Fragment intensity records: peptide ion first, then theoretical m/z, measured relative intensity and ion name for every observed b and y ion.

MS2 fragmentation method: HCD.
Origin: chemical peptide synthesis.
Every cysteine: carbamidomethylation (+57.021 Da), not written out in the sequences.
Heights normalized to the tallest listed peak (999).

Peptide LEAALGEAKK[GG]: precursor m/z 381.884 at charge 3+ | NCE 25
230.648 20 y3^2+
243.134 509 b2
295.169 90 y4^2+
314.171 260 b3
323.680 40 y5^2+
380.222 270 y6^2+
385.208 360 b4
389.251 180 y2
415.740 60 y7^2+
451.259 60 y8^2+
460.288 440 y3
498.292 50 b5
555.314 50 b6
589.330 460 y4
646.352 999 y5
684.356 30 b7
759.436 270 y6
830.473 80 y7

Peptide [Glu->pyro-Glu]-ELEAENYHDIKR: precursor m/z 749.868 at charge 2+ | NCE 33
175.119 699 y1
225.123 400 b2
303.214 300 y2
354.166 999 b3
416.227 90 y6^2+
416.298 559 y3
425.203 490 b4
473.249 280 y7^2+
531.325 599 y4
537.770 160 y8^2+
554.246 170 b5
573.289 410 y9^2+
637.810 130 y10^2+
668.384 739 y5
945.490 460 y7
968.411 50 b8
1074.533 240 y8
1083.438 160 b9
1145.570 130 y9
1196.522 50 b10
1274.612 30 y10
1324.617 40 b11

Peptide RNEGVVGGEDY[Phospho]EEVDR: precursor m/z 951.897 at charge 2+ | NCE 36
175.119 999 y1
271.151 80 b2
290.146 180 y2
389.214 220 y3
400.194 300 b3
457.215 70 b4
518.257 110 y4
556.284 100 b5
655.352 260 b6
890.329 390 y6
898.438 110 b9
1013.465 629 b10
1248.442 260 y10
1347.510 90 y11
1385.537 80 b12
1514.579 80 b13

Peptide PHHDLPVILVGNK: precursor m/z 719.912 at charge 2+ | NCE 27
147.113 70 y1
235.119 999 b2
261.156 40 y2
318.177 250 y3
372.178 190 b3
417.246 110 y4
455.251 80 b8^2+
487.205 150 b4
511.793 110 b9^2+
530.330 140 y5
600.289 180 b5
602.856 779 y11^2+
643.414 30 y6
646.859 20 b12^2+
671.385 519 y12^2+
796.410 40 b7
839.535 310 y8
909.494 150 b8
952.619 170 y9
1022.578 160 b9
1067.646 370 y10
1121.647 110 b10
1204.705 729 y11
1292.711 20 b12

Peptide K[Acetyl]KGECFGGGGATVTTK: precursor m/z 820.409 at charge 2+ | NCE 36
147.113 450 y1
248.160 569 y2
299.208 999 b2
349.208 839 y3
356.229 140 b3
448.277 360 y4
485.272 120 b4
549.324 130 y5
735.356 310 y15^2+
791.426 120 y9
792.371 110 b6
848.447 529 y10
995.516 140 y11
1091.494 170 b11
1155.546 300 y12
1341.610 539 y14

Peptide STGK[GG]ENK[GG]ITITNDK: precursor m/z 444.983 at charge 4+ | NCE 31
147.113 120 y1
189.087 270 b2
239.119 50 y4^2+
244.627 20 b4^2+
262.140 200 y2
295.661 20 y5^2+
325.161 10 b7^3+
346.185 20 y6^2+
366.170 10 b6^2+
376.183 280 y3
477.230 999 y4
487.239 80 b7^2+
488.246 50 b4
505.930 10 b12^3+
523.796 30 y8^2+
543.781 30 b8^2+
544.273 30 b13^3+
580.817 20 y9^2+
590.314 400 y5
594.304 40 b9^2+
617.289 40 b5
691.362 659 y6
731.332 30 b6
766.407 10 y11^2+
804.446 80 y7
973.470 20 b7

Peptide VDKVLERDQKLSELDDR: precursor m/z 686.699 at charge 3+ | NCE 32
175.119 340 y1
215.103 60 b2
290.146 819 y2
343.198 130 b3
405.173 40 y3
420.751 10 b7^2+
442.266 240 b4
478.264 20 b8^2+
488.259 30 y8^2+
518.257 120 y4
552.288 60 y9^2+
555.350 30 b5
606.341 150 b10^2+
647.299 110 y5
662.883 180 b11^2+
684.393 20 b6
687.852 100 y11^2+
706.399 40 b12^2+
734.332 509 y6
752.374 210 y12^2+
770.920 40 b13^2+
808.916 999 y13^2+
827.462 20 b14^2+
847.416 310 y7
858.450 979 y14^2+
884.976 160 b15^2+
922.497 290 y15^2+
942.489 40 b16^2+
955.521 200 b8
975.511 60 y8
980.011 220 y16^2+
1083.579 40 b9
1103.569 30 y9
1211.674 30 b10
1218.596 30 y10

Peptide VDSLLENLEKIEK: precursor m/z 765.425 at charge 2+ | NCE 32
147.113 320 y1
215.103 639 b2
276.155 290 y2
302.135 999 b3
389.239 220 y3
415.219 230 b4
501.777 40 y8^2+
517.334 340 y4
528.303 60 b5
558.319 170 y9^2+
571.309 20 b10^2+
614.861 80 y10^2+
646.377 240 y5
657.345 30 b6
658.377 280 y11^2+
715.891 110 y12^2+
759.461 150 y6
771.388 20 b7
873.504 370 y7
884.472 60 b8
1002.547 629 y8
1013.515 40 b9
1115.631 529 y9
1228.715 70 y10
1254.694 70 b11
1315.747 110 y11
1383.737 30 b12
1430.774 50 y12

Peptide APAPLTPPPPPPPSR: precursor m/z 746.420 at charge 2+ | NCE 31
169.097 70 b2
240.134 50 b3
337.187 20 b4
374.211 120 y7^2+
422.737 120 y8^2+
450.271 40 b5
456.257 20 y4
471.264 490 y9^2+
521.788 40 y10^2+
551.319 110 b6
553.309 40 y5
626.856 60 y12^2+
650.362 40 y6
747.415 170 y7
844.468 230 y8
941.520 999 y9
1042.568 110 y10
1155.652 30 y11
1252.705 50 y12
1323.742 50 y13

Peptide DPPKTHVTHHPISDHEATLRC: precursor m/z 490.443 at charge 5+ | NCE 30
179.048 50 y1
213.087 140 b2
335.150 120 y2
433.543 529 y11^3+
443.714 130 y7^2+
448.234 220 y3
479.230 120 y12^3+
483.253 100 b13^3+
544.743 260 y9^2+
549.281 559 y4
558.599 80 y14^3+
591.621 190 y15^3+
601.285 200 y10^2+
620.318 719 y5
637.308 70 y16^3+
649.812 999 y11^2+
670.990 230 y17^3+
713.689 100 y18^3+
718.341 80 y12^2+
724.376 170 b13^2+
749.361 260 y6
1088.479 70 y9

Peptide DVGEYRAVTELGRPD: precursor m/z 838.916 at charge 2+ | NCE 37
215.103 140 b2
231.098 519 y2
272.124 100 b3
387.199 20 y3
401.167 60 b4
444.220 70 y4
557.304 250 y5
638.836 420 y11^2+
686.347 50 y6
720.331 70 b6
723.870 330 b13^2+
731.868 40 y13^2+
772.397 90 b14^2+
781.402 999 y14^2+
787.394 180 y7
791.368 30 b7
886.463 130 y8
890.437 50 b8
957.500 240 y9
991.484 30 b9
1120.527 190 b10
1233.611 40 b11
1290.632 60 b12
1446.734 20 b13

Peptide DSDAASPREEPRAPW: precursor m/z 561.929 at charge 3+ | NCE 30
203.066 180 b2
205.097 90 y1
302.150 40 y2
318.093 150 b3
389.130 70 b4
569.294 140 y9^2+
612.810 370 y10^2+
626.341 120 y5
648.328 859 y11^2+
683.847 619 y12^2+
741.360 999 y13^2+
784.876 70 y14^2+